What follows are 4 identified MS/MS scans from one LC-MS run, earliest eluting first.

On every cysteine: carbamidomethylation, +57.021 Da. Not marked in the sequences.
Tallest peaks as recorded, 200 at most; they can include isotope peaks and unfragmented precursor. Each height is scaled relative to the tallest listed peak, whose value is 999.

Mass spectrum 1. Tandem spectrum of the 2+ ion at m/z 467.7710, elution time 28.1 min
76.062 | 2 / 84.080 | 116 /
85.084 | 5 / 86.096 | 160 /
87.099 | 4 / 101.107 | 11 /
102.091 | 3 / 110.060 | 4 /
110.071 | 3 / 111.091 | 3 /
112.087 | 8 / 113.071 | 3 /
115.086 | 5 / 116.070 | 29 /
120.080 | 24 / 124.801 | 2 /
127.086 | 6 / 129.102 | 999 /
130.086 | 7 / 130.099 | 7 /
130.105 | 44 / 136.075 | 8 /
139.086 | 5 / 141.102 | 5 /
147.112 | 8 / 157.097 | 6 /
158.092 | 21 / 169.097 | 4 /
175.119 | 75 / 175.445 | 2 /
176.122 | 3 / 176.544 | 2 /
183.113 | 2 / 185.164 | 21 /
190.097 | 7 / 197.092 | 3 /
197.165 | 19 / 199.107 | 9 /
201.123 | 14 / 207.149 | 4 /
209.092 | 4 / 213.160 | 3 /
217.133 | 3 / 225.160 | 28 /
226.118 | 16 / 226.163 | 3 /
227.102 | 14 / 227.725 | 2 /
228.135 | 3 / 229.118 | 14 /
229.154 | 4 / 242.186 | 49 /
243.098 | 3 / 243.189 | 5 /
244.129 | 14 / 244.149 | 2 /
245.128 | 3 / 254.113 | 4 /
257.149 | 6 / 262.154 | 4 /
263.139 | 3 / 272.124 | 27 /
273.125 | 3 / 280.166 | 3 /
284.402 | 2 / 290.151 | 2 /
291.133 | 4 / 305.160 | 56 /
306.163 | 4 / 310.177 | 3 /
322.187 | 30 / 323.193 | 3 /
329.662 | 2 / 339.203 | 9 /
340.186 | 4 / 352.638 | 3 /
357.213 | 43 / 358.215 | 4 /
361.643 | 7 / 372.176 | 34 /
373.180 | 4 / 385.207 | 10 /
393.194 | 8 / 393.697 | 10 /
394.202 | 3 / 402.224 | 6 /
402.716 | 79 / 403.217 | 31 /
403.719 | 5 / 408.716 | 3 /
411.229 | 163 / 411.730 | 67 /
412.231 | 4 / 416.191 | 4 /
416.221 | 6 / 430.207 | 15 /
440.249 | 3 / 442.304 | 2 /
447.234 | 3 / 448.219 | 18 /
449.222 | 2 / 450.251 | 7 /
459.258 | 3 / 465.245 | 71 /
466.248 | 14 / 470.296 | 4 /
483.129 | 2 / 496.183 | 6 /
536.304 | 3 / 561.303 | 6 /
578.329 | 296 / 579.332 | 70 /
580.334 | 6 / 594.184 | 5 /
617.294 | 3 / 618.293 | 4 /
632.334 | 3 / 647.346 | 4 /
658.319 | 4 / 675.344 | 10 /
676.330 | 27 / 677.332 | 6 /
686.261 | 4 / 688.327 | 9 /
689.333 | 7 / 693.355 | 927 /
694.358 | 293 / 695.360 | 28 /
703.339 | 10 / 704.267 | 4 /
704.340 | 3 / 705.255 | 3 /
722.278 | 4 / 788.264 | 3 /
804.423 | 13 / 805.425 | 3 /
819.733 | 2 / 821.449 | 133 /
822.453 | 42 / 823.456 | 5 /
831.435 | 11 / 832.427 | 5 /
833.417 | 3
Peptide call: LKDLE[Methyl]FR, fairly confident
Assignments:
| m/z | ion |
|---|---|
| 693.355 | y5 |
| 578.329 | y4 |
| 694.358 | y5 13C |
| 411.229 | y6++ |
| 86.096 | imm L/I |
| 821.449 | y6 |
| 84.080 | imm K-NH3 |
| 402.716 | y6-NH3++ |
| 175.119 | y1 |
| 465.245 | y3 |
| 579.332 | y4 13C |
| 411.730 | y6++ 13C |
| 305.160 | y2-NH3 |
| 242.186 | b2 |
| 357.213 | b3 |
| 822.453 | y6 13C |
| 372.176 | int DLE[Methyl] |
| 403.217 | y6-NH3++ 13C |
| 322.187 | y2 |
| 225.160 | b2-NH3 |
| 695.360 | y5 13C2 |
| 676.330 | y5-NH3 |
| 120.080 | imm F |
| 158.092 | y1-NH3 |
| 448.219 | y3-NH3 |
| 229.118 | int DL |
| 466.248 | y3 13C |
| 244.129 | int KD |
| 201.123 | int DL-CO |
| 804.423 | y6-NH3 |
| 101.107 | imm K |
| 675.344 | y5-H2O |
| 339.203 | b3-H2O |
| 112.087 | imm R-NH3 |
| 677.332 | y5-NH3 13C |
| 561.303 | y4-NH3 |
| 257.149 | int LE[Methyl] |
| 580.334 | y4 13C2 |
| 402.224 | y6-H2O++ |
| 403.719 | y6-NH3++ 13C2 |
| 823.456 | y6 13C2 |
| 85.084 | imm K-NH3 13C |
| 243.189 | b2 13C |
| 87.099 | imm L/I 13C |
| 470.296 | b4 |
| 412.231 | y6++ 13C2 |
| 291.133 | int E[Methyl]F |
| 358.215 | b3 13C |
| 306.163 | y2-NH3 13C |
| 373.180 | int DLE[Methyl] 13C |
| 340.186 | b3-NH3 |
| 229.154 | int LE[Methyl]-CO |
| 805.425 | y6-NH3 13C |
| 263.139 | int E[Methyl]F-CO |
| 226.163 | b2-NH3 13C |
| 176.122 | y1 13C |
| 447.234 | y3-H2O |
| 323.193 | y2 13C |
| 459.258 | parent-NH3++ |
| 273.125 | int E[Methyl]F-H2O |
| 449.222 | y3-NH3 13C |
| 442.304 | a4 |

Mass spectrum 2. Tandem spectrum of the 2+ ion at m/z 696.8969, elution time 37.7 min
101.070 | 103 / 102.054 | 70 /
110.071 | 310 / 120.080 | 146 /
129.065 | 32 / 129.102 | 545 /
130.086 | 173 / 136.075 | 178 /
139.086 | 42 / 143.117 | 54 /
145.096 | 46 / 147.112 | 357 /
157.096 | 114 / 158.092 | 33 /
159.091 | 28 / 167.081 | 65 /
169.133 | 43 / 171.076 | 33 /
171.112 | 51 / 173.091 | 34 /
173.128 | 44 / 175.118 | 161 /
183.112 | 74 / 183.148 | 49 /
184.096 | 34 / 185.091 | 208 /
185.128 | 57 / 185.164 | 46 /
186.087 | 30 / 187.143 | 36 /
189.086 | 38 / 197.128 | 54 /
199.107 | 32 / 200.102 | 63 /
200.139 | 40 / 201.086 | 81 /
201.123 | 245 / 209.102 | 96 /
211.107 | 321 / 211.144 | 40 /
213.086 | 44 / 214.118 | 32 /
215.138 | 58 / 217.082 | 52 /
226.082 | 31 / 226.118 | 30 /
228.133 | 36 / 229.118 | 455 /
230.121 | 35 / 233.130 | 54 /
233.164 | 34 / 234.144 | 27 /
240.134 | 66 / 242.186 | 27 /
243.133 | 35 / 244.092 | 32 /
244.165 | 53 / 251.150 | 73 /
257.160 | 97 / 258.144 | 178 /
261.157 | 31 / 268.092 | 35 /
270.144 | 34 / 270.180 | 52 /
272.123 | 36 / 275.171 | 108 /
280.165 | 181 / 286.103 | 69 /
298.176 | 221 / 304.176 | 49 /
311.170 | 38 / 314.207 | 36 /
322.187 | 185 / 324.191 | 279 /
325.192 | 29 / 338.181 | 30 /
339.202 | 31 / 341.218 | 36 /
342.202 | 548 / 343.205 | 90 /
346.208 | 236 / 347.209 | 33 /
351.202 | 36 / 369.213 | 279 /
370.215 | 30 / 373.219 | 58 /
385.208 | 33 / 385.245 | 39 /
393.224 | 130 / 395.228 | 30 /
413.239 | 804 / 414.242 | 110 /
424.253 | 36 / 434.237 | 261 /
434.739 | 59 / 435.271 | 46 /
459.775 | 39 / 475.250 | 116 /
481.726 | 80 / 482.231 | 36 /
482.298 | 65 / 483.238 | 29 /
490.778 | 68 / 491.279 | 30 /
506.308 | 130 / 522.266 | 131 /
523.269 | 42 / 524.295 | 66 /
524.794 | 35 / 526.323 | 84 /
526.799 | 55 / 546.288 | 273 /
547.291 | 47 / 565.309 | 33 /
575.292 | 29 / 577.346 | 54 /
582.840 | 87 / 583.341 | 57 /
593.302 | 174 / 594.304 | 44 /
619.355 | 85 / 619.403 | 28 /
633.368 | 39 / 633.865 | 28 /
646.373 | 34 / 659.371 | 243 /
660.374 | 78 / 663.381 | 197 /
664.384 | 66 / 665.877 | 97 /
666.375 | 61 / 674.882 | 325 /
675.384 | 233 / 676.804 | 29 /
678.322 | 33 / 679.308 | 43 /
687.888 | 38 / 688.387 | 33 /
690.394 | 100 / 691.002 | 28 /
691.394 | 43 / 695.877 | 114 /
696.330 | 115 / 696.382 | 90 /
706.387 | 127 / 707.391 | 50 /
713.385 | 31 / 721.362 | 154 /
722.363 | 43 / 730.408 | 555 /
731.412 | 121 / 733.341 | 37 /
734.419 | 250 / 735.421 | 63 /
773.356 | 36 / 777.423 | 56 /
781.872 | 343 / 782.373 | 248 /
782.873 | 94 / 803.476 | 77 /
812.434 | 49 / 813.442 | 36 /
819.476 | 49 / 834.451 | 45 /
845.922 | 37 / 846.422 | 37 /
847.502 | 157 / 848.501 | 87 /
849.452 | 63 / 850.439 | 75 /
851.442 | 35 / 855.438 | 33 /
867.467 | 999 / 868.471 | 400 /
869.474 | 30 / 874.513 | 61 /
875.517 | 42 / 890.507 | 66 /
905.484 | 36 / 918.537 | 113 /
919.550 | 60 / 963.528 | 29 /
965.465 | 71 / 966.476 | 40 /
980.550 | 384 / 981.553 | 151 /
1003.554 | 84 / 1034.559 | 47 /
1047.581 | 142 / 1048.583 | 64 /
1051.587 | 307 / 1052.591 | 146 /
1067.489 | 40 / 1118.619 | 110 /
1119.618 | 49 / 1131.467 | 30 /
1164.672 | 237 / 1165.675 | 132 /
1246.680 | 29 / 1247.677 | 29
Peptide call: [Delta:H(2)C(2)]-TTLAIHAIAEAQK, fairly confident
Assignments:
| m/z | ion |
|---|---|
| 867.467 | y8 |
| 413.239 | b4 |
| 730.408 | y7 |
| 342.202 | b3 |
| 129.102 | y1-H2O |
| 229.118 | b2 |
| 868.471 | y8 13C |
| 980.550 | y9 |
| 147.112 | y1 |
| 211.107 | b2-H2O |
| 110.071 | imm H |
| 1051.587 | y10 |
| 324.191 | b3-H2O |
| 546.288 | y5 |
| 434.237 | y8++ |
| 734.419 | b7 |
| 201.123 | a2 |
| 659.371 | y6 |
| 1164.672 | y11 |
| 346.208 | y3 |
| 663.381 | b6 |
| 322.187 | int AIH |
| 258.144 | y2-NH3 |
| 130.086 | y1-NH3 |
| 847.502 | b8 |
| 981.553 | y9 13C |
| 1052.591 | y10 13C |
| 1047.581 | b10 |
| 1165.675 | y11 13C |
| 393.224 | int AIHA |
| 731.412 | y7 13C |
| 475.250 | y4 |
| 918.537 | b9 |
| 414.242 | b4 13C |
| 1118.619 | b11 |
| 275.171 | y2 |
| 101.070 | imm Q |
| 257.160 | y2-H2O |
| 209.102 | int HA |
| 343.205 | b3 13C |
| 582.840 | y11++ |
| 848.501 | b8 13C |
| 526.323 | b5 |
| 201.086 | int AE |
| 660.374 | y6 13C |
| 850.439 | y8-NH3 |
| 251.150 | int IH |
| 102.054 | imm E |
| 490.778 | y9++ |
| 524.295 | b10++ |
| 664.384 | b6 13C |
| 1048.583 | b10 13C |
| 735.421 | b7 13C |
| 200.102 | int AQ |
| 849.452 | y8-H2O |
| 434.739 | y8++ 13C |
| 215.138 | int TL |
| 583.341 | y11++ 13C |
| 185.128 | int LA |
| 197.128 | int TL-H2O |
| 1119.618 | b11 13C |
| 547.291 | y5 13C |
| 1034.559 | y10-NH3 |
| 435.271 | int LAIH |
| 459.775 | b9++ |
| 633.368 | y12++ |
| 385.245 | a4 |
| 687.888 | parent-H2O++ |
| 424.253 | b8++ |
| 187.143 | int TL-CO |
| 314.207 | a3 |
| 272.123 | int AEA |
| 851.442 | y8-NH3 13C |
| 524.794 | b10++ 13C |
| 230.121 | b2 13C |
| 173.091 | int AE-CO |
| 688.387 | parent-H2O++ 13C |
| 385.208 | int AIAE |
| 347.209 | y3 13C |
| 713.385 | y7-NH3 |
| 395.228 | b4-H2O |
| 491.279 | y9++ 13C |
| 869.474 | y8 13C2 |
| 963.528 | y9-NH3 |
| 325.192 | b3-H2O 13C |
| 1247.677 | b12 13C |
| 1246.680 | b12 |
| 633.865 | y12++ 13C |

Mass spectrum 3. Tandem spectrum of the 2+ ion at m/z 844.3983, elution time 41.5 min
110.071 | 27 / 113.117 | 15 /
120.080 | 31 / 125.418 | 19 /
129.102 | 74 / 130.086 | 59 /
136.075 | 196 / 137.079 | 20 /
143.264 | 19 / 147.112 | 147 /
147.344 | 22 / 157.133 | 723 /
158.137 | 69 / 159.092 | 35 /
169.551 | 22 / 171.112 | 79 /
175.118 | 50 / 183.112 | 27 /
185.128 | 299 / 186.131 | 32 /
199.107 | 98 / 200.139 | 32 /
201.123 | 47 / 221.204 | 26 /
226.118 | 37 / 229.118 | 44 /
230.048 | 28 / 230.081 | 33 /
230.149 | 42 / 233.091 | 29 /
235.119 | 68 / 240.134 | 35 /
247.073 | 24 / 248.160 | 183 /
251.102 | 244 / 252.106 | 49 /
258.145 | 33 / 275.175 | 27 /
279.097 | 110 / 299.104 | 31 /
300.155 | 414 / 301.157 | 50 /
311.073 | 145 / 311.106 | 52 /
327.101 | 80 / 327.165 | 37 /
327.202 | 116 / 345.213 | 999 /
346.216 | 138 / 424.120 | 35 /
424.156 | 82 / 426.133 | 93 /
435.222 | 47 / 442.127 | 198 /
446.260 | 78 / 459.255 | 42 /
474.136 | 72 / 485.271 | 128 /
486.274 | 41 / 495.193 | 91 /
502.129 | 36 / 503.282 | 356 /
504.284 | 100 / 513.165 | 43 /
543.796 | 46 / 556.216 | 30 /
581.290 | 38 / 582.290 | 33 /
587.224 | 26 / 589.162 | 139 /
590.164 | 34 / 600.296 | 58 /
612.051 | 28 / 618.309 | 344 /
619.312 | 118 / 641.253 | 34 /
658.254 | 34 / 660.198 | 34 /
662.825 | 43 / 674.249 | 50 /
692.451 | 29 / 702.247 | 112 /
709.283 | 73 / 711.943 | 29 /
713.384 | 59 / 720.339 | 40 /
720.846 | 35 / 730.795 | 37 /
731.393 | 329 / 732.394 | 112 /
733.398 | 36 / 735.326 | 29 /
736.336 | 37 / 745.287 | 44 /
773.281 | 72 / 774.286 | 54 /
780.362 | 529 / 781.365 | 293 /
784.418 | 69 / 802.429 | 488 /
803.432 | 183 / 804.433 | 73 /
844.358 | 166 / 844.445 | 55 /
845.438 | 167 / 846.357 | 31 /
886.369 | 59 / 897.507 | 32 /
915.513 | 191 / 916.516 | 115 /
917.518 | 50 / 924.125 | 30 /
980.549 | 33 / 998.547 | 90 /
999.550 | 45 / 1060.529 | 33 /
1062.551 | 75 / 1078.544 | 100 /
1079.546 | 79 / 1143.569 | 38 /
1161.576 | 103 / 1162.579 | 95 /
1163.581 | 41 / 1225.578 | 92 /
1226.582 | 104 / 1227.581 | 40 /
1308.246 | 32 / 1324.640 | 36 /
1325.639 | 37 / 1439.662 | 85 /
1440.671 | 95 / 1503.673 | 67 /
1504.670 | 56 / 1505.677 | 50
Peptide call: AIDYM[Oxidation]M[Dioxidation]LALDGTPTK, fairly confident
Assignments:
| m/z | ion |
|---|---|
| 345.213 | y3 |
| 157.133 | a2 |
| 802.429 | y8 |
| 300.155 | b3 |
| 503.282 | y5 |
| 618.309 | y6 |
| 731.393 | y7 |
| 185.128 | b2 |
| 251.102 | int DY-CO |
| 136.075 | imm Y |
| 915.513 | y9 |
| 248.160 | y2 |
| 803.432 | y8 13C |
| 147.112 | y1 |
| 311.073 | int M[Oxidation]M[Dioxidation] |
| 589.162 | int DYM[Oxidation]M[Dioxidation] |
| 346.216 | y3 13C |
| 485.271 | y5-H2O |
| 619.312 | y6 13C |
| 327.202 | y3-H2O |
| 916.516 | y9 13C |
| 732.394 | y7 13C |
| 279.097 | int DY |
| 1226.582 | y11 13C |
| 1161.576 | y11-CH4SO |
| 504.284 | y5 13C |
| 1078.544 | y10 |
| 199.107 | int TP |
| 1162.579 | y11-CH4SO 13C |
| 1440.671 | y13-CH4SO 13C |
| 426.133 | int DYM[Oxidation] |
| 1225.578 | y11 |
| 495.193 | int M[Oxidation]M[Dioxidation]LA |
| 1439.662 | y13-CH4SO |
| 424.156 | int M[Oxidation]M[Dioxidation]L |
| 171.112 | int TP-CO |
| 1079.546 | y10 13C |
| 446.260 | y4 |
| 129.102 | y1-H2O |
| 709.283 | b6-CH4SO |
| 804.433 | y8 13C2 |
| 773.281 | b6 |
| 474.136 | int YM[Oxidation]M[Dioxidation] |
| 158.137 | a2 13C |
| 784.418 | y8-H2O |
| 1503.673 | y13 |
| 886.369 | b7 |
| 130.086 | y1-NH3 |
| 713.384 | y7-H2O |
| 600.296 | y6-H2O |
| 1504.670 | y13 13C |
| 774.286 | b6 13C |
| 311.106 | int YM[Oxidation] |
| 917.518 | y9 13C2 |
| 301.157 | b3 13C |
| 1505.677 | y13 13C2 |
| 252.106 | int DY-CO 13C |
| 201.123 | int ID-CO |
| 745.287 | a6 |
| 229.118 | int ID |
| 230.149 | y2-H2O |
| 486.274 | y5-H2O 13C |
| 1163.581 | y11-CH4SO 13C2 |
| 1227.581 | y11 13C2 |
| 1325.639 | y12-CH4SO 13C |
| 733.398 | y7 13C2 |
| 1324.640 | y12-CH4SO |
| 590.164 | int DYM[Oxidation]M[Dioxidation] 13C |
| 1060.529 | y10-H2O |
| 897.507 | y9-H2O |
| 186.131 | b2 13C |
| 137.079 | imm Y 13C |

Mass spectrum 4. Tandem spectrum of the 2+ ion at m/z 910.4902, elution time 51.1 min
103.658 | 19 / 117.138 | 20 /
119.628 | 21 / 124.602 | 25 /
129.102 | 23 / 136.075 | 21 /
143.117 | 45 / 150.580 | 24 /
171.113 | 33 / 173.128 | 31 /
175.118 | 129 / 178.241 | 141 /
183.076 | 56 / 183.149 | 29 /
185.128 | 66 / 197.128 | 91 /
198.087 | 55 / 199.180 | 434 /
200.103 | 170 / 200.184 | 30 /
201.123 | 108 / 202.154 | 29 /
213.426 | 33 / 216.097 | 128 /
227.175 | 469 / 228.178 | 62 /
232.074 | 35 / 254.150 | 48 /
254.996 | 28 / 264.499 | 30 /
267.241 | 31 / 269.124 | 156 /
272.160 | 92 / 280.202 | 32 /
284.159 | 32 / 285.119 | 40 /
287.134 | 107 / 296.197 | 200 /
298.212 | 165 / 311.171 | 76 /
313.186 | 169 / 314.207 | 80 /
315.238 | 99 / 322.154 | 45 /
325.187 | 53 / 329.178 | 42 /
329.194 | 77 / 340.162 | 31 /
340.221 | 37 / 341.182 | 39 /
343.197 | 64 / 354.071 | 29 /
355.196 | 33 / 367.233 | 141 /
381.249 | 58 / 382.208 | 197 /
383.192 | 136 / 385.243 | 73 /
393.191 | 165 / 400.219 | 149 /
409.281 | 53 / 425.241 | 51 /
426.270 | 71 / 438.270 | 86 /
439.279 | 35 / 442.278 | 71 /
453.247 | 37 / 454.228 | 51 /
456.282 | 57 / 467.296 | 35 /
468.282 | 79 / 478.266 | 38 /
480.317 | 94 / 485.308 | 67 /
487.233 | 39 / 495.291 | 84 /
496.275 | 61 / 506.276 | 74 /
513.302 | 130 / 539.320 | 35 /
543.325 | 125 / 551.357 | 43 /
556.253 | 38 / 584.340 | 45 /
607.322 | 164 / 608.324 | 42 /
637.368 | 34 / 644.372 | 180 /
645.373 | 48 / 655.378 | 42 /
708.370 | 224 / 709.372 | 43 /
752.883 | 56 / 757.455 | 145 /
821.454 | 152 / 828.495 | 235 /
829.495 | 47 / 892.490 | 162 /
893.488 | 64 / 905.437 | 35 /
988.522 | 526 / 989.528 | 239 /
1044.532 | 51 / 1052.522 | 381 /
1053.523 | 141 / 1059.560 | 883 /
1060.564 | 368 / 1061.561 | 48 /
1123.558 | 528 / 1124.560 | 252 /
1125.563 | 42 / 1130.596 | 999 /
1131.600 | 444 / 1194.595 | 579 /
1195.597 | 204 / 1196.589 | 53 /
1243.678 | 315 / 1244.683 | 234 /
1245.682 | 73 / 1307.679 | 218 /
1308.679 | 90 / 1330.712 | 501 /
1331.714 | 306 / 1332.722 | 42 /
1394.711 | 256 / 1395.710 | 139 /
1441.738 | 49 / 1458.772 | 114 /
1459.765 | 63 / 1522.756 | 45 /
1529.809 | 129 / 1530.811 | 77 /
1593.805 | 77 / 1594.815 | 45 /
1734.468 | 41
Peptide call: ILAQSLAACALTTIAM[Oxidation]R, confident
Assignments:
| m/z | ion |
|---|---|
| 1130.596 | y11-CH4SO |
| 1059.560 | y10-CH4SO |
| 1194.595 | y11 |
| 1123.558 | y10 |
| 988.522 | y9-CH4SO |
| 1330.712 | y13-CH4SO |
| 227.175 | b2 |
| 1131.600 | y11-CH4SO 13C |
| 199.180 | a2 |
| 1052.522 | y9 |
| 1060.564 | y10-CH4SO 13C |
| 1243.678 | y12-CH4SO |
| 1331.714 | y13-CH4SO 13C |
| 1394.711 | y13 |
| 1124.560 | y10 13C |
| 989.528 | y9-CH4SO 13C |
| 828.495 | y8-CH4SO |
| 1244.683 | y12-CH4SO 13C |
| 708.370 | y6 |
| 1307.679 | y12 |
| 1195.597 | y11 13C |
| 644.372 | y6-CH4SO |
| 313.186 | int LAQ |
| 393.191 | y3 |
| 298.212 | b3 |
| 607.322 | y5 |
| 892.490 | y8 |
| 269.124 | int AQS-H2O |
| 821.454 | y7 |
| 400.219 | int LAQS |
| 757.455 | y7-CH4SO |
| 1053.523 | y9 13C |
| 1395.710 | y13 13C |
| 513.302 | b5 |
| 175.118 | y1 |
| 1529.809 | y15-CH4SO |
| 543.325 | y5-CH4SO |
| 1458.772 | y14-CH4SO |
| 287.134 | int AQS |
| 272.160 | int SLA |
| 1308.679 | y12 13C |
| 495.291 | b5-H2O |
| 329.194 | y3-CH4SO |
| 1530.811 | y15-CH4SO 13C |
| 1593.805 | y15 |
| 311.171 | int QSL-H2O |
| 506.276 | y4 |
| 1245.682 | y12-CH4SO 13C2 |
| 442.278 | y4-CH4SO |
| 426.270 | b4 |
| 485.308 | a5 |
| 343.197 | int SLAA |
| 893.488 | y8 13C |
| 1459.765 | y14-CH4SO 13C |
| 228.178 | b2 13C |
| 496.275 | b5-NH3 |
| 752.883 | y14-H2O++ |
| 1061.561 | y10-CH4SO 13C2 |
| 254.150 | int SLA-H2O |
| 645.373 | y6-CH4SO 13C |
| 829.495 | y8-CH4SO 13C |
| 1594.815 | y15 13C |
| 1522.756 | y14 |
| 322.154 | y2 |
| 709.372 | y6 13C |
| 608.324 | y5 13C |
| 1332.722 | y13-CH4SO 13C2 |
| 329.178 | int QSL |
| 1125.563 | y10 13C2 |
| 280.202 | b3-H2O |
| 200.184 | a2 13C |

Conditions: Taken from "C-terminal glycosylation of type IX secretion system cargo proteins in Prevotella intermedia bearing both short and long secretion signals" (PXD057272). Origin (species): Prevotella intermedia ATCC 25611 = DSM 20706. Anaerobic culture 24 h; membrane, vesicle and culture fluid fractions; partial TFMS deglycosylation; SDS-PAGE into 12 gel segments, in-gel trypsin digestion; nanoLC-MS/MS on Orbitrap Fusion Lumos with FAIMS (-25/-45 V), HCD and targeted CID. The sample: strain: ATCC 25611; medium: brain-heart infusion and tryptic soy broth with hemin, vitamin K and cysteine; time: 24 h growth. Enzyme: trypsin. Spectra were acquired on Orbitrap Fusion Lumos.